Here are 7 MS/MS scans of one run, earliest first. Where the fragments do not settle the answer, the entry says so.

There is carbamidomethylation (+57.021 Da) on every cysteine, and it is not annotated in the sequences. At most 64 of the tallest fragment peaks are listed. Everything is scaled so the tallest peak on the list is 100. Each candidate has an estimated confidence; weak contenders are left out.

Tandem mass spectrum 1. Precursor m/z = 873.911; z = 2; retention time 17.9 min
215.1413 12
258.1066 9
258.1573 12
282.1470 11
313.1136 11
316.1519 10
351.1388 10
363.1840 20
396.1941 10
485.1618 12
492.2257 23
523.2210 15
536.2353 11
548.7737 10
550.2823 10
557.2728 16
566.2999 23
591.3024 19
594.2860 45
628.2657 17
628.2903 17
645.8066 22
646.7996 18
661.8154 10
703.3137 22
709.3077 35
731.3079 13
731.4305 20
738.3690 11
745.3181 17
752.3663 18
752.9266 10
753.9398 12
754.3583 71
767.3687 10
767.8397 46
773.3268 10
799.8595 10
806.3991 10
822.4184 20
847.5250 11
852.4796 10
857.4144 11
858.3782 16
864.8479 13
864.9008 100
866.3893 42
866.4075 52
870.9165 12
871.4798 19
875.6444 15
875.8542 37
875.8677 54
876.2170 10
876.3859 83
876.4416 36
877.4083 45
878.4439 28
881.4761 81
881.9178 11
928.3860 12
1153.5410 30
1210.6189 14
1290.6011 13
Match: IVEDHN(+0.98)GQVYVESEK
P(correct): 98%
Marked peaks:
215.1413 12 unknown
258.1066 9 unknown
258.1573 12 unknown
282.1470 11 unknown
313.1136 11 unknown
316.1519 10 int(VES)
351.1388 10 unknown
363.1840 20 y3
396.1941 10 unknown
485.1618 12 unknown
492.2257 23 y4
523.2210 15 unknown
536.2353 11 unknown
548.7737 10 unknown
550.2823 10 unknown
557.2728 16 unknown
566.2999 23 unknown
591.3024 19 y5
594.2860 45 b5
628.2657 17 unknown
628.2903 17 b11 2+
645.8066 22 y11 2+
646.7996 18 unknown
661.8154 10 unknown
703.3137 22 y12 2+
709.3077 35 b6
731.3079 13 unknown
731.4305 20 unknown
738.3690 11 unknown
745.3181 17 unknown
752.3663 18 unknown
752.9266 10 unknown
753.9398 12 unknown
754.3583 71 y6
767.3687 10 unknown
767.8397 46 y13 2+
773.3268 10 unknown
799.8595 10 unknown
806.3991 10 unknown
822.4184 20 unknown
847.5250 11 unknown
852.4796 10 unknown
857.4144 11 unknown
858.3782 16 unknown
864.8479 13 unknown
864.9008 100 prec-H2O 2+
866.3893 42 unknown
866.4075 52 unknown
870.9165 12 unknown
871.4798 19 unknown
875.6444 15 unknown
875.8542 37 unknown
875.8677 54 unknown
876.2170 10 unknown
876.3859 83 b8-H2O
876.4416 36 unknown
877.4083 45 unknown
878.4439 28 unknown
881.4761 81 unknown
881.9178 11 unknown
928.3860 12 unknown
1153.5410 30 y10
1210.6189 14 unknown
1290.6011 13 y11

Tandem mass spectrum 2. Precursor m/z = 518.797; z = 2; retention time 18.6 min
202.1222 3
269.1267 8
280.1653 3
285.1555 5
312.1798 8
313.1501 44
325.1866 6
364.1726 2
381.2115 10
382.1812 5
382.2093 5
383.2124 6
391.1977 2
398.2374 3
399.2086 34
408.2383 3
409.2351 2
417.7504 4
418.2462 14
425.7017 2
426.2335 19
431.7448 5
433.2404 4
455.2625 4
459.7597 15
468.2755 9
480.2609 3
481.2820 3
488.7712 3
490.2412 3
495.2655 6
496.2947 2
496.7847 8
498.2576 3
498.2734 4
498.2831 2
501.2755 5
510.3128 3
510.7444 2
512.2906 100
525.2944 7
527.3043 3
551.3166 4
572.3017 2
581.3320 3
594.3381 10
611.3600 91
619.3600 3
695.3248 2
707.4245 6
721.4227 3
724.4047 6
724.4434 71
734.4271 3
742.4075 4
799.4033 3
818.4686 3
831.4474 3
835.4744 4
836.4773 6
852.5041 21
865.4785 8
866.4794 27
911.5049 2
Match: (+26.02)-TGQLVLSHR
P(correct): 90%
Marked peaks:
202.1222 3 unknown
269.1267 8 unknown
280.1653 3 unknown
285.1555 5 a3
312.1798 8 y2
313.1501 44 b3
325.1866 6 unknown
364.1726 2 unknown
381.2115 10 unknown
382.1812 5 y3-NH3
382.2093 5 unknown
383.2124 6 unknown
391.1977 2 unknown
398.2374 3 a4
399.2086 34 y3
408.2383 3 unknown
409.2351 2 unknown
417.7504 4 y7-H2O 2+
418.2462 14 y7-NH3 2+
425.7017 2 unknown
426.2335 19 b4
431.7448 5 b8 2+
433.2404 4 unknown
455.2625 4 y8 2+
459.7597 15 unknown
468.2755 9 unknown
480.2609 3 unknown
481.2820 3 unknown
488.7712 3 unknown
490.2412 3 unknown
495.2655 6 y4-NH3
496.2947 2 unknown
496.7847 8 unknown
498.2576 3 unknown
498.2734 4 unknown
498.2831 2 unknown
501.2755 5 unknown
510.3128 3 unknown
510.7444 2 unknown
512.2906 100 y4
525.2944 7 b5
527.3043 3 unknown
551.3166 4 unknown
572.3017 2 unknown
581.3320 3 unknown
594.3381 10 y5-NH3
611.3600 91 y5
619.3600 3 unknown
695.3248 2 unknown
707.4245 6 y6-NH3
721.4227 3 unknown
724.4047 6 unknown
724.4434 71 y6
734.4271 3 unknown
742.4075 4 unknown
799.4033 3 unknown
818.4686 3 unknown
831.4474 3 unknown
835.4744 4 y7-NH3
836.4773 6 unknown
852.5041 21 y7
865.4785 8 unknown
866.4794 27 unknown
911.5049 2 unknown

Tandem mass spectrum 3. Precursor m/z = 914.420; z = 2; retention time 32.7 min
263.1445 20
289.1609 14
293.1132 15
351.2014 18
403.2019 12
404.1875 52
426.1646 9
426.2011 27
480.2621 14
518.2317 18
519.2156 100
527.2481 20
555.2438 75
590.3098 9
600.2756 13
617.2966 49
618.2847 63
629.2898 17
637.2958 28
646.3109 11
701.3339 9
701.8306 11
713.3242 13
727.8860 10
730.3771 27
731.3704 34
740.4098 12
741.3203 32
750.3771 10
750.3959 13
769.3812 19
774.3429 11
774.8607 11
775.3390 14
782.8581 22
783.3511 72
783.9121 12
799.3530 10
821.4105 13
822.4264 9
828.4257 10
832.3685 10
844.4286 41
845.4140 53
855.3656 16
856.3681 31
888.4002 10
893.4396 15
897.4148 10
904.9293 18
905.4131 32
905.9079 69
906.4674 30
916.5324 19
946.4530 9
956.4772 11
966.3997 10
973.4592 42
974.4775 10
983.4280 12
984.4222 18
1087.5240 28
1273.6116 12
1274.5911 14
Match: VYYEWNQNLVDN(+0.98)NR
P(correct): 85%
Other possibilities: VYYEWNQNLVDNN(+0.98)R (prob. 10%)
Positional isomers that this scan does not fully resolve.
Marked peaks, taking the likeliest candidate:
263.1445 20 unknown
289.1609 14 y2
293.1132 15 int(YE)
351.2014 18 unknown
403.2019 12 unknown
404.1875 52 y3
426.1646 9 unknown
426.2011 27 b3
480.2621 14 unknown
518.2317 18 unknown
519.2156 100 y4
527.2481 20 a4
555.2438 75 b4
590.3098 9 unknown
600.2756 13 y5-H2O
617.2966 49 unknown
618.2847 63 y5
629.2898 17 unknown
637.2958 28 y10 2+
646.3109 11 unknown
701.3339 9 unknown
701.8306 11 y11 2+
713.3242 13 a5
727.8860 10 unknown
730.3771 27 unknown
731.3704 34 y6
740.4098 12 unknown
741.3203 32 b5
750.3771 10 unknown
750.3959 13 unknown
769.3812 19 unknown
774.3429 11 y12-H2O 2+
774.8607 11 unknown
775.3390 14 unknown
782.8581 22 unknown
783.3511 72 y12 2+
783.9121 12 unknown
799.3530 10 unknown
821.4105 13 unknown
822.4264 9 unknown
828.4257 10 unknown
832.3685 10 unknown
844.4286 41 unknown
845.4140 53 y7
855.3656 16 b6
856.3681 31 y13-NH3 2+
888.4002 10 unknown
893.4396 15 unknown
897.4148 10 unknown
904.9293 18 unknown
905.4131 32 prec-H2O 2+
905.9079 69 prec-NH3 2+
906.4674 30 unknown
916.5324 19 unknown
946.4530 9 unknown
956.4772 11 unknown
966.3997 10 b7-NH3
973.4592 42 y8
974.4775 10 unknown
983.4280 12 b7
984.4222 18 unknown
1087.5240 28 y9
1273.6116 12 y10
1274.5911 14 unknown

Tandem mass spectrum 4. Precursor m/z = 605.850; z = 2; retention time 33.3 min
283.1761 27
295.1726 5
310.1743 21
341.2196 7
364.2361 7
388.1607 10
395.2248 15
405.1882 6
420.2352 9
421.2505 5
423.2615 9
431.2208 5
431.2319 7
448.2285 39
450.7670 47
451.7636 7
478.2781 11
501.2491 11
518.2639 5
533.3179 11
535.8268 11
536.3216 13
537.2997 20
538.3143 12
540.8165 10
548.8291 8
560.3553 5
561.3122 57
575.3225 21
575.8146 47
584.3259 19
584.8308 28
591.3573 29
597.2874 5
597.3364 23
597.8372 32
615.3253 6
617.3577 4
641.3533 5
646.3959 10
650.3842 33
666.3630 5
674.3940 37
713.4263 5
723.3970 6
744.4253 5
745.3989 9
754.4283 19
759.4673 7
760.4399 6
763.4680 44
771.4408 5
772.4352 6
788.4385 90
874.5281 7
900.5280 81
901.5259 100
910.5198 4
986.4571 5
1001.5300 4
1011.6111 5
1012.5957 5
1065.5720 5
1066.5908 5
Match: (+26.02)-NGIHIINLYK
P(correct): 70%
Marked peaks:
283.1761 27 a3
295.1726 5 unknown
310.1743 21 y2
341.2196 7 int(IIN)
364.2361 7 int(IHI)
388.1607 10 unknown
395.2248 15 unknown
405.1882 6 unknown
420.2352 9 a4
421.2505 5 unknown
423.2615 9 y3
431.2208 5 unknown
431.2319 7 unknown
448.2285 39 b4
450.7670 47 y7 2+
451.7636 7 unknown
478.2781 11 int(HIIN)
501.2491 11 unknown
518.2639 5 unknown
533.3179 11 a5
535.8268 11 unknown
536.3216 13 unknown
537.2997 20 y4
538.3143 12 unknown
540.8165 10 unknown
548.8291 8 unknown
560.3553 5 unknown
561.3122 57 b5
575.3225 21 unknown
575.8146 47 unknown
584.3259 19 unknown
584.8308 28 unknown
591.3573 29 unknown
597.2874 5 unknown
597.3364 23 prec-NH3 2+
597.8372 32 prec-NH3 2+ isotope
615.3253 6 unknown
617.3577 4 unknown
641.3533 5 unknown
646.3959 10 unknown
650.3842 33 y5
666.3630 5 unknown
674.3940 37 b6
713.4263 5 unknown
723.3970 6 unknown
744.4253 5 unknown
745.3989 9 unknown
754.4283 19 unknown
759.4673 7 unknown
760.4399 6 a7
763.4680 44 y6
771.4408 5 unknown
772.4352 6 unknown
788.4385 90 b7
874.5281 7 unknown
900.5280 81 y7
901.5259 100 b8
910.5198 4 unknown
986.4571 5 unknown
1001.5300 4 unknown
1011.6111 5 unknown
1012.5957 5 unknown
1065.5720 5 unknown
1066.5908 5 unknown

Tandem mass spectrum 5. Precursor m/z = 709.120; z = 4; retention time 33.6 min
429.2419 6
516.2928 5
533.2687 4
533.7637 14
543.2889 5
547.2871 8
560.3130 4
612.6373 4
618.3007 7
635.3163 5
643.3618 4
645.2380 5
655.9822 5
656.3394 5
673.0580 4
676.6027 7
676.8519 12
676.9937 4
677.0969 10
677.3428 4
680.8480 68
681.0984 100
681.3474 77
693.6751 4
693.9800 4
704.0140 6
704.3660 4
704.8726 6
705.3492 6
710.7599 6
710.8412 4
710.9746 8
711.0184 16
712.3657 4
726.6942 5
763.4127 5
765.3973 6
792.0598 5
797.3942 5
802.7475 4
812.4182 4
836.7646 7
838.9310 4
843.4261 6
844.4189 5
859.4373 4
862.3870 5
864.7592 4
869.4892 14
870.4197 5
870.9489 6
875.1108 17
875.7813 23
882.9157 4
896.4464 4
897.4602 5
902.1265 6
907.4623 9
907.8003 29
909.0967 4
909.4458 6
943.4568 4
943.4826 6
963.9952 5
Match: IPN(+0.98)GPIADKWTNYKDHINLVNPANK
P(correct): 85%
Marked peaks:
429.2419 6 y4
516.2928 5 unknown
533.2687 4 unknown
533.7637 14 unknown
543.2889 5 y5
547.2871 8 b10 2+
560.3130 4 y10 2+
612.6373 4 unknown
618.3007 7 unknown
635.3163 5 unknown
643.3618 4 unknown
645.2380 5 unknown
655.9822 5 unknown
656.3394 5 unknown
673.0580 4 unknown
676.6027 7 unknown
676.8519 12 unknown
676.9937 4 unknown
677.0969 10 unknown
677.3428 4 unknown
680.8480 68 y24 4+
681.0984 100 y24 4+ isotope
681.3474 77 y24 4+ 2nd isotope
693.6751 4 b18 3+
693.9800 4 unknown
704.0140 6 unknown
704.3660 4 unknown
704.8726 6 prec-NH3 4+
705.3492 6 unknown
710.7599 6 unknown
710.8412 4 unknown
710.9746 8 unknown
711.0184 16 unknown
712.3657 4 unknown
726.6942 5 unknown
763.4127 5 y13 2+
765.3973 6 unknown
792.0598 5 unknown
797.3942 5 unknown
802.7475 4 unknown
812.4182 4 unknown
836.7646 7 y22 3+
838.9310 4 unknown
843.4261 6 unknown
844.4189 5 unknown
859.4373 4 unknown
862.3870 5 unknown
864.7592 4 unknown
869.4892 14 y8
870.4197 5 unknown
870.9489 6 y15 2+
875.1108 17 y23 3+
875.7813 23 unknown
882.9157 4 unknown
896.4464 4 b24 3+
897.4602 5 unknown
902.1265 6 unknown
907.4623 9 y24 3+
907.8003 29 unknown
909.0967 4 unknown
909.4458 6 unknown
943.4568 4 unknown
943.4826 6 unknown
963.9952 5 y16 2+

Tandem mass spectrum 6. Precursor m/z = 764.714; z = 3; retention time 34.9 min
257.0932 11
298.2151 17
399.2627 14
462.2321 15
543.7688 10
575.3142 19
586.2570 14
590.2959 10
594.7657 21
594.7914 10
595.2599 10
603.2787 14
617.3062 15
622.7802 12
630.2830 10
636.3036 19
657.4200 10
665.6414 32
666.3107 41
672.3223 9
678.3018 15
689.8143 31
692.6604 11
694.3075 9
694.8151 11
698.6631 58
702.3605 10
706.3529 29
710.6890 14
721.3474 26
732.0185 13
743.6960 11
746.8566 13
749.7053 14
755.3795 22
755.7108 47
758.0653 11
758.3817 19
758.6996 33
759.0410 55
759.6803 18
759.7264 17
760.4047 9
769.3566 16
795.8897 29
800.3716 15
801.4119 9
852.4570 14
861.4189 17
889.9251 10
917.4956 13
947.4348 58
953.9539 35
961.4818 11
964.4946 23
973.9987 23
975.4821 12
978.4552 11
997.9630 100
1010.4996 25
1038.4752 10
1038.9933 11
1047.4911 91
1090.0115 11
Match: VVVTN(+0.98)GMVIPNYSKPDDWEK
P(correct): 90%
Marked peaks:
257.0932 11 unknown
298.2151 17 b3
399.2627 14 b4
462.2321 15 y3
543.7688 10 unknown
575.3142 19 unknown
586.2570 14 unknown
590.2959 10 int(PNYSK)
594.7657 21 unknown
594.7914 10 unknown
595.2599 10 unknown
603.2787 14 unknown
617.3062 15 unknown
622.7802 12 unknown
630.2830 10 unknown
636.3036 19 unknown
657.4200 10 unknown
665.6414 32 y17 3+
666.3107 41 unknown
672.3223 9 unknown
678.3018 15 unknown
689.8143 31 y11 2+
692.6604 11 unknown
694.3075 9 unknown
694.8151 11 unknown
698.6631 58 y18 3+
702.3605 10 b7
706.3529 29 unknown
710.6890 14 unknown
721.3474 26 unknown
732.0185 13 unknown
743.6960 11 unknown
746.8566 13 unknown
749.7053 14 unknown
755.3795 22 unknown
755.7108 47 unknown
758.0653 11 unknown
758.3817 19 unknown
758.6996 33 prec-H2O 3+
759.0410 55 prec-NH3 3+
759.6803 18 unknown
759.7264 17 unknown
760.4047 9 unknown
769.3566 16 unknown
795.8897 29 y13 2+
800.3716 15 unknown
801.4119 9 b8
852.4570 14 unknown
861.4189 17 y14 2+
889.9251 10 y15 2+
917.4956 13 unknown
947.4348 58 y16 2+
953.9539 35 unknown
961.4818 11 unknown
964.4946 23 unknown
973.9987 23 unknown
975.4821 12 unknown
978.4552 11 unknown
997.9630 100 y17 2+
1010.4996 25 unknown
1038.4752 10 y18-H2O 2+
1038.9933 11 y18-NH3 2+
1047.4911 91 y18 2+
1090.0115 11 unknown

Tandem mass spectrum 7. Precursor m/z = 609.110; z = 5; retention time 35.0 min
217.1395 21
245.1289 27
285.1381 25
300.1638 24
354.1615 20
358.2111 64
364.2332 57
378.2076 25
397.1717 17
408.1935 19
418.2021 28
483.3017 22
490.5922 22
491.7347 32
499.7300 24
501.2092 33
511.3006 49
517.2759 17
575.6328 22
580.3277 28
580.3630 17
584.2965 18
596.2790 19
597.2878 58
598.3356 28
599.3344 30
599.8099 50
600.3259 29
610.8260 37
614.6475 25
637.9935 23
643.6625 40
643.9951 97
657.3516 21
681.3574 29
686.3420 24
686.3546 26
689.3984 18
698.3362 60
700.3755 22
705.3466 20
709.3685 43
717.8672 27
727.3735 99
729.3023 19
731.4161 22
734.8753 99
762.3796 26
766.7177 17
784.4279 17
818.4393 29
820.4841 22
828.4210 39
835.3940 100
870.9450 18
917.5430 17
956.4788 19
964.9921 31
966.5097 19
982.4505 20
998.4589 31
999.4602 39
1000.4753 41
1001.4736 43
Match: LIHFSETN(+0.98)GLSTSGKPFIIYHTYDTAK
P(correct): 95%
Marked peaks:
217.1395 21 unknown
245.1289 27 int(PF)
285.1381 25 unknown
300.1638 24 unknown
354.1615 20 unknown
358.2111 64 int(PFI)
364.2332 57 b3
378.2076 25 unknown
397.1717 17 unknown
408.1935 19 unknown
418.2021 28 y7 2+
483.3017 22 unknown
490.5922 22 unknown
491.7347 32 b9-H2O 2+
499.7300 24 y8 2+
501.2092 33 int(HFSE)
511.3006 49 b4
517.2759 17 unknown
575.6328 22 unknown
580.3277 28 b5-H2O
580.3630 17 unknown
584.2965 18 unknown
596.2790 19 unknown
597.2878 58 y5
598.3356 28 b5
599.3344 30 unknown
599.8099 50 unknown
600.3259 29 unknown
610.8260 37 unknown
614.6475 25 y16 3+
637.9935 23 unknown
643.6625 40 y17 3+
643.9951 97 unknown
657.3516 21 unknown
681.3574 29 y18 3+
686.3420 24 unknown
686.3546 26 y11 2+
689.3984 18 unknown
698.3362 60 y6
700.3755 22 y19 3+
705.3466 20 unknown
709.3685 43 b6-H2O
717.8672 27 unknown
727.3735 99 b6
729.3023 19 unknown
731.4161 22 unknown
734.8753 99 y12 2+
762.3796 26 unknown
766.7177 17 unknown
784.4279 17 unknown
818.4393 29 y14-H2O 2+
820.4841 22 unknown
828.4210 39 b7
835.3940 100 y7
870.9450 18 y15 2+
917.5430 17 unknown
956.4788 19 y17-NH3 2+
964.9921 31 y17 2+
966.5097 19 unknown
982.4505 20 b9-H2O
998.4589 31 y8
999.4602 39 y8 isotope
1000.4753 41 b9
1001.4736 43 b9 isotope

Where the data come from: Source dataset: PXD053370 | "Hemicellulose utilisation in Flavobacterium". The analysed material came from Flavobacterium sp. F52. Sample details: strain: DSM2064 (UW101); material: whole cells; medium: minimal A medium with xyloglucan. The protein sample was treated with trypsin for digestion. Note that the instrument was Orbitrap Fusion.